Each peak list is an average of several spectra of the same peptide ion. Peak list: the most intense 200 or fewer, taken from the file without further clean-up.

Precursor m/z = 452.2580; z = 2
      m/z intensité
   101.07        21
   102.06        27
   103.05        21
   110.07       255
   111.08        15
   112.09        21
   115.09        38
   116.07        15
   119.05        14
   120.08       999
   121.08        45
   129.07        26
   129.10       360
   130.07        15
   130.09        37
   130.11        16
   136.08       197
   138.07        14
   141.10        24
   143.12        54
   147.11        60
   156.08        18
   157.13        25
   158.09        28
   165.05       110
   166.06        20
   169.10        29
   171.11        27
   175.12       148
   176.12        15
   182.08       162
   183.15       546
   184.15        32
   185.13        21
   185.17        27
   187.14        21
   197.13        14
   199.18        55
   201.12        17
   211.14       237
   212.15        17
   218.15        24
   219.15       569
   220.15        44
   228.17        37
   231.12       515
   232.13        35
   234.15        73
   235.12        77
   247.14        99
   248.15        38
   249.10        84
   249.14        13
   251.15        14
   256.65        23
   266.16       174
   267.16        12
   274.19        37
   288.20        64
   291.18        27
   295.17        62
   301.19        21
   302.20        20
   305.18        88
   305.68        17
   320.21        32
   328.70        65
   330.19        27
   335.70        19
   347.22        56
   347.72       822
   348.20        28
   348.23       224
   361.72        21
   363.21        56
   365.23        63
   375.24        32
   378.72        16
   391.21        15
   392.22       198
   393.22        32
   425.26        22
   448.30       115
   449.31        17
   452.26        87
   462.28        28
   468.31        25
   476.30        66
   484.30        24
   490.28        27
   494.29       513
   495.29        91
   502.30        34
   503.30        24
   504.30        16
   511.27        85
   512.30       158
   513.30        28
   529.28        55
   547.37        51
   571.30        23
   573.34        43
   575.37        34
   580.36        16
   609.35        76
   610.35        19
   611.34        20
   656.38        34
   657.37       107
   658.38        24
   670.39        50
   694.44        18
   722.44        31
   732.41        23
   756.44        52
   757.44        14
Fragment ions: 110.07 imm H | 111.08 imm H M+1 | 120.08 imm F | 121.08 imm F M+1 | 136.08 imm Y | 182.08 y(1) | 183.15 internal PI-CO | 184.15 internal PI-CO M+1 | 211.14 internal PI | 212.15 internal PI M+1 | 219.15 a(2) | 220.15 a(2) M+1 | 228.17 internal VK | 235.12 internal HP | 247.14 b(2) | 248.15 b(2) M+1 | 256.65 b(4)++ | 266.16 internal KH | 267.16 internal KH M+1 | 295.17 y(2) | 305.18 b(5)++ | 305.68 b(5)++ M+1 | 348.20 internal HPI | 361.72 b(6)++ | 363.21 internal KHP | 365.23 internal VKH | 375.24 b(3) | 378.72 y(6)++ | 392.22 y(3) | 393.22 y(3) M+1 | 452.26 prec++ | 462.28 internal VKHP | 476.30 internal KHPI | 484.30 a(4) | 494.29 b(4)-H2O | 495.29 b(4)-H2O M+1 | 511.27 y(4)-H2O | 512.30 b(4) | 513.30 b(4) M+1 | 529.28 y(4) | 609.35 b(5) | 610.35 b(5) M+1 | 657.37 y(5) | 658.38 y(5) M+1 | 694.44 a(6) | 722.44 b(6) | 756.44 y(6) | 757.44 y(6) M+1
Leading candidate: FVKHPIY, 0.99
Mods: none
Chemical formula: C46H66N10O9
Theoretical neutral mass: 902.5014 Da
Intensity explained: 58%
Protein: Small ribosomal subunit protein uS17 (rpsQ, P0AG63)
Taxon: Escherichia coli
Stretches of unproven order: none

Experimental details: Organism: Escherichia coli. Spectra were acquired by HCD fragmentation.